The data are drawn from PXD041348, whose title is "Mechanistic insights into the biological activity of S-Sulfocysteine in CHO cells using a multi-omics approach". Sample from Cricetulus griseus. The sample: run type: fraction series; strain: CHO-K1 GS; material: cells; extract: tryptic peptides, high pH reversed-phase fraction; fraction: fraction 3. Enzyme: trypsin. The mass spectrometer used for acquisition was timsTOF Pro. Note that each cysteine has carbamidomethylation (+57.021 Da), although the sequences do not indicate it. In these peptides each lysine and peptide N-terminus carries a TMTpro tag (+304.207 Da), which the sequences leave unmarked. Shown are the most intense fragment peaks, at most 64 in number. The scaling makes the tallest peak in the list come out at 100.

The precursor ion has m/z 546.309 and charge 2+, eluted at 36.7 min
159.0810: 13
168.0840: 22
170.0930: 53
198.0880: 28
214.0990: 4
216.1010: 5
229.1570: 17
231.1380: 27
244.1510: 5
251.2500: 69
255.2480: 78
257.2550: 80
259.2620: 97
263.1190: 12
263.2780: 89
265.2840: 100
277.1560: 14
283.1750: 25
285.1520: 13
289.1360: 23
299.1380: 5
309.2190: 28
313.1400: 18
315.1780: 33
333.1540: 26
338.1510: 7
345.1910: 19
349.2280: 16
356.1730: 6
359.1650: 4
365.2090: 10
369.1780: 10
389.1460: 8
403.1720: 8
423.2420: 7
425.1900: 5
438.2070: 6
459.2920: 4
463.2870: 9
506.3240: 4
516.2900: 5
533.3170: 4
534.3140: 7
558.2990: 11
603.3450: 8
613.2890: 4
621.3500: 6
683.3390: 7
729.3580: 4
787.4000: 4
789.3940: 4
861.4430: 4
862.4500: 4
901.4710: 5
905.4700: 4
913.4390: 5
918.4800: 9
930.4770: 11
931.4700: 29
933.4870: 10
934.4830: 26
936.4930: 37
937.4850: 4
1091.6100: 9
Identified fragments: -
Call: no peptide assigned